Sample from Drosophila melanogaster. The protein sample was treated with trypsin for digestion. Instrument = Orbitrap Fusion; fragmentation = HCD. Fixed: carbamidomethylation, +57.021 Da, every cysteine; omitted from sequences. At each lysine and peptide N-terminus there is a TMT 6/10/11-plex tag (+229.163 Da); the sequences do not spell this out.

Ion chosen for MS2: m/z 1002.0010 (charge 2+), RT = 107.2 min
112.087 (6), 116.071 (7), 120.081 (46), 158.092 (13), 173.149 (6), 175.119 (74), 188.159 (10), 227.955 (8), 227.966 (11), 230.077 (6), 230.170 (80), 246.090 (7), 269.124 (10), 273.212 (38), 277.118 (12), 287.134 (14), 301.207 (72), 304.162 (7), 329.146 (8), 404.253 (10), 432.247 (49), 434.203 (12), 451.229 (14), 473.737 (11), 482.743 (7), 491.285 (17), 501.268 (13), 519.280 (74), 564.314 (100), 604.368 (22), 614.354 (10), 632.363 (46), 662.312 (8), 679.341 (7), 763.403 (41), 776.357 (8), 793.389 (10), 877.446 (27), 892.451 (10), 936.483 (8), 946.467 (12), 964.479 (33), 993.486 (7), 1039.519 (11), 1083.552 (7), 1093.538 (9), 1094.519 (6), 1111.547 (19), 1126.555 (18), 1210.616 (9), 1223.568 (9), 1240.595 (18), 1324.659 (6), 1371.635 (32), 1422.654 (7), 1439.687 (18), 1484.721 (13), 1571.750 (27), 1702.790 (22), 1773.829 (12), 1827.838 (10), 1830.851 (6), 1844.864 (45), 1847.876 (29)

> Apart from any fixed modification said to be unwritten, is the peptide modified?
No reportable modification.

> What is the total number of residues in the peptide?
15 residues.

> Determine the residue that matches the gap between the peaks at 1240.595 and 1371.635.
They sit 131.040 apart, and that matches methionine (M) (residue mass 131.040).

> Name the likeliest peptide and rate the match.
AMSIMNSFVNDIFER - near certain, 99%

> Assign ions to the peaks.
imm(R-NH3) (112.087), imm(F) (120.081), y1-NH3+ (158.092), y1+ (175.119), internal-ND (230.077), cleaved tag (230.170), internal-MN (246.090), a1+ (273.212), internal-FE (277.118), y2-NH3+ (287.134), b1+ (301.207), y2+ (304.162), internal-VND (329.146), a2+ (404.253), b2+ (432.247), y3-NH3+ (434.203), y3+ (451.229), a3+ (491.285), b3-H2O+ (501.268), b3+ (519.280), y4+ (564.314), a4+ (604.368), b4-H2O+ (614.354), b4+ (632.363), y5-NH3+ (662.312), y5+ (679.341), b5+ (763.403), y6-NH3+ (776.357), y6+ (793.389), b6+ (877.446), y7+ (892.451), a7+ (936.483), b7-H2O+ (946.467), b7+ (964.479), parent-NH3++ (993.486), y8+ (1039.519), a8+ (1083.552), b8-H2O+ (1093.538), b8-NH3+ (1094.519), b8+ (1111.547), y9+ (1126.555), b9+ (1210.616), y10-NH3+ (1223.568), y10+ (1240.595), b10+ (1324.659), y11+ (1371.635), b11-NH3+ (1422.654), b11+ (1439.687), y12+ (1484.721), y13+ (1571.750), y14+ (1702.790)

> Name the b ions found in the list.
b1, b2, b3, b4, b5, b6, b7, b8, b9, b10 and b11.

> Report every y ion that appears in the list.
y1, y2, y3, y4, y5, y6, y7, y8, y9, y10, y11, y12, y13 and y14.

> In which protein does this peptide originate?
Histone H2B (His2B, P02283), residues 56 to 70.

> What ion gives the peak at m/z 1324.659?
You are looking at b10+ at m/z 1324.659, which corresponds to the first 10 residues (AMSIMNSFVN), charge 1+.